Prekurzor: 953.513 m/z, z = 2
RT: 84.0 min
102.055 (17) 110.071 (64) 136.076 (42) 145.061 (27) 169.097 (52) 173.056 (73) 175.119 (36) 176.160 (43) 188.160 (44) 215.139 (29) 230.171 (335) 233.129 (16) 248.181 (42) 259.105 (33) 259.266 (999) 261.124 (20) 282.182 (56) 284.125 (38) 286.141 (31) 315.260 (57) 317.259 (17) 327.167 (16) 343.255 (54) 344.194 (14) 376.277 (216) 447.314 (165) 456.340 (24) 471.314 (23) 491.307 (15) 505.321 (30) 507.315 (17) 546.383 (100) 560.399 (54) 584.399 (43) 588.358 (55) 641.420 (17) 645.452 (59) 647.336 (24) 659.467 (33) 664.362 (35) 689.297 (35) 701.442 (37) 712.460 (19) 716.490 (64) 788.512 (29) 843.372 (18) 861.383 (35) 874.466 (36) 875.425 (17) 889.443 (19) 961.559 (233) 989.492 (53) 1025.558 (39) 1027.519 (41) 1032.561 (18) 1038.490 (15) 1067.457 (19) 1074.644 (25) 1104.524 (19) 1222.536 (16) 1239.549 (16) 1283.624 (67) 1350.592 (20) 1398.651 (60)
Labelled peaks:
102.055  immonium E
175.119  y(1)
230.171  tag ion
315.260  a(1)
343.255  b(1)
456.340  b(2)
584.399  b(3)
874.466  y(7)
989.492  y(8)
1032.561  b(7)
1104.524  y(9)
First choice: (+229.16)-IIQFAN(+0.98)DVTLEQER
Posterior probability: 80%
Next best: another sequence or form [20%]

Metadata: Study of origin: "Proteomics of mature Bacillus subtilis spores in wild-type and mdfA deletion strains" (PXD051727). In terms of species, the sample is from Bacillus subtilis PY79. The sample: strain: PY79; material: mature spores; extract: high pH reversed-phase peptide fraction; fraction: 3. Enzyme: trypsin. Instrument: Orbitrap Fusion.